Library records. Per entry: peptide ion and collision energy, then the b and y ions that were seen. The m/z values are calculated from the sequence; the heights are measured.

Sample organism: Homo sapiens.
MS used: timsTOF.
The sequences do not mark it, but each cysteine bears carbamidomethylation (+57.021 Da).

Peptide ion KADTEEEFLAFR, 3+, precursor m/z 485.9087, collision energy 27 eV
322.187 ... 20% [y2]
393.224 ... 42% [y3]
416.214 ... 7% [b4]
506.309 ... 100% [y4]
545.257 ... 30% [b5]
653.377 ... 45% [y5]
674.299 ... 50% [b6]
782.420 ... 16% [y6]
803.342 ... 18% [b7]
911.462 ... 21% [y7]
950.410 ... 3% [b8]

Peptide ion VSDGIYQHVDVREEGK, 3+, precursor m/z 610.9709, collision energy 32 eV
359.198 ... 83% [y6^2]
534.775 ... 88% [y9^2]
598.805 ... 89% [y10^2]
680.336 ... 69% [y11^2]
717.389 ... 56% [y6]
765.389 ... 41% [y13^2]
822.902 ... 100% [y14^2]
832.416 ... 24% [y7]
866.418 ... 75% [y15^2]
900.421 ... 41% [b8]
931.484 ... 41% [y8]
1068.543 ... 11% [y9]
1359.665 ... 50% [y11]

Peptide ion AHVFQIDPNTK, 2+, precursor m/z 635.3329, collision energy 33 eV
209.103 ... 45% [b2]
248.160 ... 59% [y2]
308.172 ... 100% [b3]
455.240 ... 44% [b4]
459.256 ... 81% [y4]
574.283 ... 61% [y5]
583.299 ... 72% [b5]
687.367 ... 45% [y6]
696.383 ... 45% [b6]
811.410 ... 95% [b7]
815.426 ... 43% [y7]
962.494 ... 47% [y8]
1022.505 ... 45% [b9]
1061.563 ... 43% [y9]